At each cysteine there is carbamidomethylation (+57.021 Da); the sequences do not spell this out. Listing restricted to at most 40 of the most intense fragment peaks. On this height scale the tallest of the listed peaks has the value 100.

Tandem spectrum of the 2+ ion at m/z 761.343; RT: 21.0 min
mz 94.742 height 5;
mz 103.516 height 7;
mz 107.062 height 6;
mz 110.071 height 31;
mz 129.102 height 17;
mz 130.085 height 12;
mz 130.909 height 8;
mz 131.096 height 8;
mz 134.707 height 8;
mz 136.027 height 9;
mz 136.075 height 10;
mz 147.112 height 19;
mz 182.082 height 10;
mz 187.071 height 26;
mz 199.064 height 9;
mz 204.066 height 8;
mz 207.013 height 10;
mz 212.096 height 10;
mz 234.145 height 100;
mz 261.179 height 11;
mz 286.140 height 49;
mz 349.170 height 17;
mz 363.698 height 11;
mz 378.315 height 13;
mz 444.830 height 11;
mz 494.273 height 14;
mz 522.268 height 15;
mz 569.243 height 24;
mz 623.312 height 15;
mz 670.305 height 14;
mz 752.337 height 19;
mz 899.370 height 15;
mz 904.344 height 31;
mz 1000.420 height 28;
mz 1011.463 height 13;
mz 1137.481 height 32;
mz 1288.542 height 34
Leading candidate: GEVVHTNDGTYN[+0.9840]SK
Certainty: 99%
Also possible: none in contention
PTMs: deamidation on N12; Elemental formula: C63H96N18O26; Calculated mass: 1520.6743 Da; Intensity explained: 73%; Cleavages seen: 9 of 13; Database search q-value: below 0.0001
Peaks accounted for:
y2 234.145
b3 286.140
b12 1288.542
y10 1137.481
imm. H 110.071
y9 1000.420
b2 187.071
y10++ 569.243
y1 147.112
parent-H2O++ 752.337
y1-H2O 129.102
y3 349.170
y8 899.370
b6 623.312
b5 522.268
a5 494.273
y6 670.305
y1-NH3 130.085
imm. Y 136.075

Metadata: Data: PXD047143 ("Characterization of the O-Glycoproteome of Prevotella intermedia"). Taxonomy: Prevotella intermedia ATCC 25611 = DSM 20706. Sample details: strain: ATCC 25611. The protease here was trypsin. Acquisition instrument: Orbitrap Fusion Lumos.